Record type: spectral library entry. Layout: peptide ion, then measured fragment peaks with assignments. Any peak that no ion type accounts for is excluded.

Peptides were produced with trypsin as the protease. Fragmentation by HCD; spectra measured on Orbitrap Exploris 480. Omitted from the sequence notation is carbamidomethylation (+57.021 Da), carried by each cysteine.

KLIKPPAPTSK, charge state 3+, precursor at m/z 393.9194
129.102 100 y1-H2O
130.086 19 y1-NH3
147.113 19 y1
216.626 10 y4++
225.160 5 b2-NH3
234.145 9 y2
242.186 9 b2
282.200 11 b5-NH3++
290.713 6 b5++
349.197 19 y7++
388.244 6 precursor-NH3+++
413.245 6 y8++
414.238 4 y4-H2O
432.245 25 y4
483.364 5 b4
503.285 6 y5
600.335 26 y6
697.388 43 y7
825.485 8 y8
Confidence: confident, 99%